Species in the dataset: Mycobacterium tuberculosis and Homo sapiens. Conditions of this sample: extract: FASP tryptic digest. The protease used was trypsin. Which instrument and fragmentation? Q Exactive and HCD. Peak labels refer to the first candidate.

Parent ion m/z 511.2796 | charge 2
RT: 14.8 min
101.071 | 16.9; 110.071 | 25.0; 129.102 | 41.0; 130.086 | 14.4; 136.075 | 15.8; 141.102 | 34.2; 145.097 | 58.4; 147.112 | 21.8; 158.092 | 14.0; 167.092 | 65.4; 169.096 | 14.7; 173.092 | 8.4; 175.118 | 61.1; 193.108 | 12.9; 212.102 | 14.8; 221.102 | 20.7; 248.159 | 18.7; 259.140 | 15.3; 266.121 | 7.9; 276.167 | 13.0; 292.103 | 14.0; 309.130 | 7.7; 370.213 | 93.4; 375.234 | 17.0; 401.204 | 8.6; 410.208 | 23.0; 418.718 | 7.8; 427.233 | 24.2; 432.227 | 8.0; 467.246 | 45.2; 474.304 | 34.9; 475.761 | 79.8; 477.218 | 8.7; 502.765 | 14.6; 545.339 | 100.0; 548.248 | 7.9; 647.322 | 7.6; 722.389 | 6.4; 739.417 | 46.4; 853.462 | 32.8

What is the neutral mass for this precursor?
1020.545 Da, which is the difference m/z − 1.00728 multiplied by 2.

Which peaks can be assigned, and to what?
mz,ion
175.118,y1 +R
276.167,y2 +T
375.234,y3 +V
474.304,y4 +V
545.339,y5 +A
739.417,y6 +H[Carbamidomethyl]
370.213,y6²⁺
853.462,y7 +N
427.233,y7²⁺
475.761,y8²⁺ +P
169.096,b2 +AP
477.218,b4 +NH[Carbamidomethyl]
647.322,b6 +AV
158.092,y1-NH3
259.140,y2-NH3
722.389,y6-NH3
418.718,y7-NH3²⁺
467.246,y8-NH3²⁺
266.121,b5-NH3²⁺
141.102,a2
502.765,p-NH3²⁺
212.102,internal PN
309.130,internal NH[Carbamidomethyl]
110.071,immonium H

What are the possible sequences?
APNH[Carbamidomethyl]AVVTR
Match probability: 90%

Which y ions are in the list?
y1, y2, y3, y4, y5, y6, y7 and y8.

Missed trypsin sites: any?
No.